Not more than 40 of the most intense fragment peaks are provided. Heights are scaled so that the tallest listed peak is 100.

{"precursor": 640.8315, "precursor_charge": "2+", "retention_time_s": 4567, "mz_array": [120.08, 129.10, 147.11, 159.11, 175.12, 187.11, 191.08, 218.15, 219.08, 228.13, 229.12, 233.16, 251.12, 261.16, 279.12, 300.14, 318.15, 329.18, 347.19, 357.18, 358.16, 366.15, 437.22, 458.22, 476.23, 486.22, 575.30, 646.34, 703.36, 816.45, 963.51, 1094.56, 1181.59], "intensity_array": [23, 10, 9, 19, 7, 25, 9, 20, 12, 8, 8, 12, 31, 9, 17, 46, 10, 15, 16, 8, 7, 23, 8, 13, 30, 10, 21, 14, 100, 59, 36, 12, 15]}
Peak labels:
ion	m/z
y1+	147.11
y2+	218.15
y3+	347.19
y4+	476.23
y5+	575.30
y6+	646.34
y7+	703.36
y8+	816.45
y9+	963.51
y10+	1094.56
y11+	1181.59
b2+	187.11
b3+	318.15
y1-H2O+	129.10
y3-H2O+	329.18
y4-H2O+	458.22
b3-H2O+	300.14
a2+	159.11
internal SM-CO	191.08
internal SM	219.08
internal GAV	228.13
internal VE	229.12
internal FL-CO	233.16
internal MF-CO	251.12
internal FL	261.16
internal MF	279.12
internal GAVE	357.18
internal VEE	358.16
internal SMF	366.15
immonium F	120.08
Candidate peptides:
1) VSMFLGAVEEAK	firm
Modified residues: none
Formula: C57H93N13O18S
Calculated monoisotopic mass: 1279.6482 Da
Precursor error: +0.2 ppm
Backbone bonds with an ion: 11 of 11
Protein match: Alpha-aminoadipic semialdehyde dehydrogenase (ALDH7A1, P49419)
Residues: 378-389
Protein's organism: Homo sapiens
Order not fixed by the main ion series: none

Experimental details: The sample was taken from Homo sapiens. Sample conditions: clinical group: histologically normal; time: fetal; material: placenta; extract: basic reversed-phase peptide fractionation; method: basic reversed-phase fractionation, LTQ Orbitrap Elite; fraction: 14. Tandem mass spectra were obtained by HCD.